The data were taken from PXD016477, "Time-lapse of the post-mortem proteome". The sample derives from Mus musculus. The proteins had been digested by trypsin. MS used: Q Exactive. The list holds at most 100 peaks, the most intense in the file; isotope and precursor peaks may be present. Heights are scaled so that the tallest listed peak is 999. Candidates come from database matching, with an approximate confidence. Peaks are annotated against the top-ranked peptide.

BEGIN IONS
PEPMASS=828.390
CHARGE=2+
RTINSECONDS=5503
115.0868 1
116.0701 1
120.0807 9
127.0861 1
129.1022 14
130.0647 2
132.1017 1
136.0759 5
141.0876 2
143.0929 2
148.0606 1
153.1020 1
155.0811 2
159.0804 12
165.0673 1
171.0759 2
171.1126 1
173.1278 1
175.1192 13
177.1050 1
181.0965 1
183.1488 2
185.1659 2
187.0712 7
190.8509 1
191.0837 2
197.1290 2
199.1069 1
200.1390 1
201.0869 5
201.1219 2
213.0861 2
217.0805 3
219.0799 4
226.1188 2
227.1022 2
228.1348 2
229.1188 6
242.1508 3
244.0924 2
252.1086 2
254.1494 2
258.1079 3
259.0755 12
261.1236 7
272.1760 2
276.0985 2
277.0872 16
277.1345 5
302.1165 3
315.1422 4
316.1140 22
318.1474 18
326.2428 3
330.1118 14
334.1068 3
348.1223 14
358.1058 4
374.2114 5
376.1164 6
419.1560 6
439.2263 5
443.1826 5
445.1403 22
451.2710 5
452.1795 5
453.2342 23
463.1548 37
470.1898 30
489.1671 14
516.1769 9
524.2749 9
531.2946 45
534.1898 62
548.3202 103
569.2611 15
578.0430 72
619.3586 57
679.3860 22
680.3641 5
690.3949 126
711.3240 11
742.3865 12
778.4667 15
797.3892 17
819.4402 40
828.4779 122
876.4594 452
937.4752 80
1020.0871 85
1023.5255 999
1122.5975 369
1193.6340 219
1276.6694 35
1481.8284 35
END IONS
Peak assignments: Imm-F at 120.0807, Imm-Y at 136.0759, internal-AV at 171.1126, y1 at 175.1192, b2 at 187.0712, internal-M[Oxidation]A-28 at 191.0837, internal-AE at 201.0869, internal-M[Oxidation]A at 219.0799, internal-GEA at 258.1079, internal-EM[Oxidation]-18 at 259.0755, internal-PY at 261.1236, internal-EM[Oxidation] at 277.0872, b3 at 316.1140, internal-M[Oxidation]AV at 318.1474, internal-AEM[Oxidation]-18 at 330.1118, internal-AEM[Oxidation] at 348.1223, internal-PYL at 374.2114, b4-18 at 445.1403, y3 at 451.2710, b4 at 463.1548, b5-64 at 470.1898, b5-18 at 516.1769, y4-17 at 531.2946, b5 at 534.1898, y4 at 548.3202, b6-64 at 569.2611, y5 at 619.3586, y6 at 690.3949, y7 at 819.4402, y8 at 876.4594, y9 at 1023.5255, y10 at 1122.5975, y11 at 1193.6340, y12-64 at 1276.6694
Suggested sequence: DAEM[Oxidation]AVFGEAAPYLR
Conf.: 0.99
Mods: oxidation on M4; Theoretical neutral mass: 1654.7661 Da; Explained intensity: 81%; Cleavages seen: 12 of 14; Peptide ends: one end was not made by the enzyme